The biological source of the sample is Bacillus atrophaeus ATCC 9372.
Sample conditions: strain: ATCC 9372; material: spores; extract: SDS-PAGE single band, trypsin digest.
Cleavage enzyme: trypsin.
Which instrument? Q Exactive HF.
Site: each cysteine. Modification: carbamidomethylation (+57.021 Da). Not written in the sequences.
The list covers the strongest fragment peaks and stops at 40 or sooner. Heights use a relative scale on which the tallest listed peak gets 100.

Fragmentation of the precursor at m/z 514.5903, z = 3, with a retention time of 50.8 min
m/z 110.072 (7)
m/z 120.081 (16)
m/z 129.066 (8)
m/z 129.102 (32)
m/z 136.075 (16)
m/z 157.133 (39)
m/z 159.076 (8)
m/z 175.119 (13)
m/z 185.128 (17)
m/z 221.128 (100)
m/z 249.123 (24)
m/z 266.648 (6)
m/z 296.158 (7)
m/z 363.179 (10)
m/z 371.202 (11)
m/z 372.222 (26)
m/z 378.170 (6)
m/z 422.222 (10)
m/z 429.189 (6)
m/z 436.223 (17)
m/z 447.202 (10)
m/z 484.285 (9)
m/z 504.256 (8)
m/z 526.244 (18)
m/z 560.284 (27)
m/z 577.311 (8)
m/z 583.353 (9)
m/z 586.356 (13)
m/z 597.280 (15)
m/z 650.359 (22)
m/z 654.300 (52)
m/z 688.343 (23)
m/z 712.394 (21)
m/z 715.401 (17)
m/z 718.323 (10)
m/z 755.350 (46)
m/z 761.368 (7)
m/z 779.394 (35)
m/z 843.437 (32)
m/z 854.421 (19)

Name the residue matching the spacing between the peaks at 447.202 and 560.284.
The separation is 113.082, consistent with leucine or isoleucine (L/I) at residue mass 113.084.

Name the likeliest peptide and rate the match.
KCGTIQVTGAYGMR
Confidence: 99%

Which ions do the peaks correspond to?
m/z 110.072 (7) ?
m/z 120.081 (16) ?
m/z 129.066 (8) ?
m/z 129.102 (32) ?
m/z 136.075 (16) immonium Y
m/z 157.133 (39) ?
m/z 159.076 (8) ?
m/z 175.119 (13) y1
m/z 185.128 (17) ?
m/z 221.128 (100) ?
m/z 249.123 (24) ?
m/z 266.648 (6) ?
m/z 296.158 (7) ?
m/z 363.179 (10) y3
m/z 371.202 (11) ?
m/z 372.222 (26) ?
m/z 378.170 (6) ?
m/z 422.222 (10) ?
m/z 429.189 (6) b4-H2O
m/z 436.223 (17) b8-NH3²⁺
m/z 447.202 (10) b4
m/z 484.285 (9) ?
m/z 504.256 (8) ?
m/z 526.244 (18) y4
m/z 560.284 (27) b5
m/z 577.311 (8) ?
m/z 583.353 (9) ?
m/z 586.356 (13) ?
m/z 597.280 (15) y5
m/z 650.359 (22) ?
m/z 654.300 (52) y6
m/z 688.343 (23) b6
m/z 712.394 (21) ?
m/z 715.401 (17) ?
m/z 718.323 (10) ?
m/z 755.350 (46) y7
m/z 761.368 (7) ?
m/z 779.394 (35) ?
m/z 843.437 (32) ?
m/z 854.421 (19) y8
Probable second peptide in the scan: ALMEVLHSK, 2+, precursor 514.28. Ions: 185.128 b2 | 371.202 y3 | 484.285 y4 | 583.353 y5 | 712.394 y6 | 843.437 y7